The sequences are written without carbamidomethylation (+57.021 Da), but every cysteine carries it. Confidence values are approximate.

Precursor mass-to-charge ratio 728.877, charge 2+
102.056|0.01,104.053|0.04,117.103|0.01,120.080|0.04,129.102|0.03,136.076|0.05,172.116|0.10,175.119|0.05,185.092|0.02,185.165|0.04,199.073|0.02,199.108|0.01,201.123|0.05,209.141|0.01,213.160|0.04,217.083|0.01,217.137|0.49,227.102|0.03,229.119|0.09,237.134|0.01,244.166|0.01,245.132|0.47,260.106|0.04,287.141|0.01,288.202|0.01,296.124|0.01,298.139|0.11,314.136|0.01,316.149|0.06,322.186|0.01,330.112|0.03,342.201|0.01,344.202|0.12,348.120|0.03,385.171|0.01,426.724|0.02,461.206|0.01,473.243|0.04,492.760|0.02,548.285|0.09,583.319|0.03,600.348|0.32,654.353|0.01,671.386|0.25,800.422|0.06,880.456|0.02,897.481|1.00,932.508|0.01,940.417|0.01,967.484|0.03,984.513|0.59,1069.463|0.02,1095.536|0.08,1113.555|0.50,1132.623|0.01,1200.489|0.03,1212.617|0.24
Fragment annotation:
  175.119 y1 +R
  288.202 y2 +L
  600.348 y5 +PSQ
  671.386 y6 +A
  800.422 y7 +E
  897.481 y8 +P
  984.513 y9 +S
  492.760 y9^2+
  1113.555 y10 +E
  1212.617 y11 +V
  245.132 b2 +ML
  344.202 b3 +V
  473.243 b4 +E
  583.319 y5-NH3
  654.353 y6-NH3
  880.456 y8-NH3
  967.484 y9-NH3
  1095.536 y10-H2O
  217.137 a2
  185.092 internal-SP
  185.165 internal-LV-CO
  199.073 internal-ES-H2O
  199.108 internal-PE-CO
  201.123 internal-VE-CO
  213.160 internal-LV
  217.083 internal-ES
  227.102 internal-PE
  229.119 internal-VE
  296.124 internal-ESP-H2O
  298.139 internal-PEA
  314.136 internal-ESP
  316.149 internal-VES
  342.201 internal-LVE
  385.171 internal-SPEA
  102.056 immonium E
  104.053 immonium M
Best match: MLVESPEAPSQLR - confident
Monoisotopic mass: 1455.7392 Da | Share of listed intensity explained: 89% | Bonds covered: 9 of 12 | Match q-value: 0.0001

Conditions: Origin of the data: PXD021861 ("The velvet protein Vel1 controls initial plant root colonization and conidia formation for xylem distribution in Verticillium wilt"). The material is from Verticillium dahliae JR2. Sample conditions: strain: JR2; material: mycelium; medium: potato dextrose medium; time: 72 h growth; extract: GFP-Trap affinity pull-down. Digestion was done with trypsin. Instrument of acquisition: Q Exactive HF. Fragments with a clear isotope pattern were recalculated as singly charged ions.